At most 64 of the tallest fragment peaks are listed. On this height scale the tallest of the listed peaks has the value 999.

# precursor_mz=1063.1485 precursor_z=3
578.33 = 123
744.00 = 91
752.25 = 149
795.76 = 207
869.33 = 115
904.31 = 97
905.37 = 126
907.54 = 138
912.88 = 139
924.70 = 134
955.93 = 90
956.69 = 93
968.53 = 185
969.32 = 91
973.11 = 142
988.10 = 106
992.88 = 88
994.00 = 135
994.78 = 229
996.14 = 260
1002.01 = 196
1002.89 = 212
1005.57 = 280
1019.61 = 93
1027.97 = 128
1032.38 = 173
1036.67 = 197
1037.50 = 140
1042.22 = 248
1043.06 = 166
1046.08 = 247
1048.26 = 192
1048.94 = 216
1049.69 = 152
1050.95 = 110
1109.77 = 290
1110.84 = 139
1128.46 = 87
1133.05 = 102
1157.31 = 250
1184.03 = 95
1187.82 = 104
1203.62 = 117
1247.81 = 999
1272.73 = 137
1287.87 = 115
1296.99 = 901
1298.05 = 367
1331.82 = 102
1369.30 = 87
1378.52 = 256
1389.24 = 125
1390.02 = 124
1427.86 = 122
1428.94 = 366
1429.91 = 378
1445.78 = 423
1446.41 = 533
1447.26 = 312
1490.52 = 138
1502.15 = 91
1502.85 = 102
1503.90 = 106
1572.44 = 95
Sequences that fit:
- AIM(ox)TYVSC(triox)FYHAFAGAEQAETAANRIC(cam)K: 0.35
Measured neutral mass: 3186.424 Da
Peak identities:
578.33: b5-H2O
795.76: y15²⁺
869.33: y16²⁺
904.31: y17²⁺
973.11: y18²⁺
1002.01: y26³⁺
1027.97: b18²⁺
1128.46: b20²⁺ or y20²⁺
1203.62: y21²⁺
1296.99: y23²⁺
1378.52: y24²⁺
1428.94: y25²⁺
1502.15: y26²⁺

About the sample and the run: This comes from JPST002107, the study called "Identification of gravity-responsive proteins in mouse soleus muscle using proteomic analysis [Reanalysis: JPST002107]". The origin of the sample is Mus musculus. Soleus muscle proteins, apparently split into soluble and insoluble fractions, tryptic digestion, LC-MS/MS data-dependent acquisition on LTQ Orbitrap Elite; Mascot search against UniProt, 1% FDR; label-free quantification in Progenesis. Protease: trypsin. Spectra from LTQ Orbitrap Elite. Low-resolution MS/MS; allow 0.5 m/z on fragment masses.